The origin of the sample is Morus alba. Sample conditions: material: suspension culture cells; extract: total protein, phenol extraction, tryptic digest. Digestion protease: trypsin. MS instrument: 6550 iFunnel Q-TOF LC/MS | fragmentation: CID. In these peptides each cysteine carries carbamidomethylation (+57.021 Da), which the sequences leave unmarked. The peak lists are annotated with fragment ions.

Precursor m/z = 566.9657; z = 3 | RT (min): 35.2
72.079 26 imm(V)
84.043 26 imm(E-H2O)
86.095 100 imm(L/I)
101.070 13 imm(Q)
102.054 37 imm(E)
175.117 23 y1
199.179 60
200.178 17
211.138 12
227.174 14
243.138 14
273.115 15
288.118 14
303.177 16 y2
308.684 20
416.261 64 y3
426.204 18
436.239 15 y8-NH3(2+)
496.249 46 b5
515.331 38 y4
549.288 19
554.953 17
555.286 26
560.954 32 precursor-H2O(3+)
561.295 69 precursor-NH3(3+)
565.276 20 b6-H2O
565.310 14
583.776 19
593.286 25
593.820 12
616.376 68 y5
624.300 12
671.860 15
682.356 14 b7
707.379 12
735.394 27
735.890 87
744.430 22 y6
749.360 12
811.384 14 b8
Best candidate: APNNVSVEGSQTVIQR
Confidence: high, 99%
PTMs: none; Error: +3.3 ppm; Share of listed intensity explained: 57%; Protein match: Stilbene synthase 4 (STS4, A0A1B2LQU7); Neutral mass: 1697.875 Da; Order taken from the database: A1-V5, S6-V7, G9-S10